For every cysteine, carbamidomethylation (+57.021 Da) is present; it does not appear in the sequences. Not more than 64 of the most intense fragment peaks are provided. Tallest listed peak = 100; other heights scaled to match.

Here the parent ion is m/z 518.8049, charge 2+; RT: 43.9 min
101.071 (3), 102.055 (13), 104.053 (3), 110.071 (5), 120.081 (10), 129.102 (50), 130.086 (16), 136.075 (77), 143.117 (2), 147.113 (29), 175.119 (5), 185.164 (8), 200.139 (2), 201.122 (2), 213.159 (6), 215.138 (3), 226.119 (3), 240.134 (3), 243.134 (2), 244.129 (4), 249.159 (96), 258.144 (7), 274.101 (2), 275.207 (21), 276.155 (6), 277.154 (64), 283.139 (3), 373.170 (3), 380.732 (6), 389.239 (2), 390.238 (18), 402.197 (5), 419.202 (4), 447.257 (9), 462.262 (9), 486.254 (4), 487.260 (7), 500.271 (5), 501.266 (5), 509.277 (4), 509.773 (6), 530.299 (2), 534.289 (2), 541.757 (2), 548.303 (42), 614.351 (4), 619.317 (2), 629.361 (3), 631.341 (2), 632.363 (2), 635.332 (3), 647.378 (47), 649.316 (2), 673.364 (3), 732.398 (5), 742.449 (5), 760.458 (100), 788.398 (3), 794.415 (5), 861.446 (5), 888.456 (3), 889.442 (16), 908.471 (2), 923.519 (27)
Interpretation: LYLVTGDKK, secure
Modified residues: none; Chemical formula: C48H81N11O14; Calculated monoisotopic mass: 1035.5964 Da; Intensity explained: 80%; Bonds covered: 8 of 8; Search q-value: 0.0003; Observed mass: 1035.595 Da
Explained peaks: 129.102: y1-H2O+ | 130.086: y1-NH3+ | 136.075: immonium Y | 147.113: y1+ | 185.164: internal LV-CO | 201.122: internal VT | 213.159: internal LV | 240.134: internal VTG-H2O | 244.129: internal DK | 249.159: a2+ | 258.144: internal VTG | 274.101: internal TGD | 275.207: y2+ | 277.154: b2+ | 373.170: internal VTGD | 380.732: y7++ | 390.238: b3+ | 402.197: internal TGDK | 447.257: y4+ | 462.262: y8++ | 548.303: y5+ | 629.361: b6-H2O+ | 647.378: b6+ | 742.449: y7-H2O+ | 760.458: y7+ | 923.519: y8+

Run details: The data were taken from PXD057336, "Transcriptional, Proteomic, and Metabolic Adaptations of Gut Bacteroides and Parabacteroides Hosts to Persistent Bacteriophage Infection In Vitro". Proteolysis was carried out with trypsin. Mass spectrometer: Orbitrap Exploris 480. Fragmentation method: HCD.